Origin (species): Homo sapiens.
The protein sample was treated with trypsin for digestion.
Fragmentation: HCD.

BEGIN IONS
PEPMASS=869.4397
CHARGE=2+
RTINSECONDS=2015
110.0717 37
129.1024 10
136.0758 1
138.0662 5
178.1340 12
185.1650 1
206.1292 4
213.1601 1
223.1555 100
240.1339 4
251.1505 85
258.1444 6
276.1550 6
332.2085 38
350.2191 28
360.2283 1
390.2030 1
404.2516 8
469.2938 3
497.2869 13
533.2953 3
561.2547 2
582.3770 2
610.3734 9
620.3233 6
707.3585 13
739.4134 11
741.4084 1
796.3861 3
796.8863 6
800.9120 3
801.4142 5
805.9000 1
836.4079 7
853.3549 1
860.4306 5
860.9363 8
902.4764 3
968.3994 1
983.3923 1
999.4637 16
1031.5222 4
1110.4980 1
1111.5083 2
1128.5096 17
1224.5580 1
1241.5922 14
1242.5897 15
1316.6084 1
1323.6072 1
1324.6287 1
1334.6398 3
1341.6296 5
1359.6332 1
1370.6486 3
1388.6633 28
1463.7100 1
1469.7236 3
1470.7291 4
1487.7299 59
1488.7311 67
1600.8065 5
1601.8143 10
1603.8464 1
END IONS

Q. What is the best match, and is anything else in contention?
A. HIVFLEYESSEKEK
Confidence: 99%

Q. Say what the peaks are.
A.
276.1550: y2
404.2516: y3
533.2953: y4
620.3233: y5
707.3585: y6
836.4079: y7
999.4637: y8
1128.5096: y9
1241.5922: y10
1388.6633: y11
1487.7299: y12
1600.8065: y13
800.9120: y13^2+
251.1505: b2
350.2191: b3
497.2869: b4
610.3734: b5
739.4134: b6
902.4764: b7
1031.5222: b8
1334.6398: b11
796.3861: b13^2+
129.1024: y1-H2O
258.1444: y2-H2O
1110.4980: y9-H2O
1224.5580: y10-NH3
1370.6486: y11-H2O
1469.7236: y12-H2O
332.2085: b3-H2O
1316.6084: b11-H2O
223.1555: a2
469.2938: a4
582.3770: a5
860.4306: prec-H2O^2+
860.9363: prec-NH3^2+
185.1650: int IV-CO
213.1601: int IV
360.2283: int IVF
390.2030: int FLE
110.0717: Imm-H
136.0758: Imm-Y
796.8863: b13^2+ M+1
801.4142: y13^2+ M+1
1111.5083: y9-H2O M+1
1242.5897: y10 M+1
1470.7291: y12-H2O M+1
1488.7311: y12 M+1
1601.8143: y13 M+1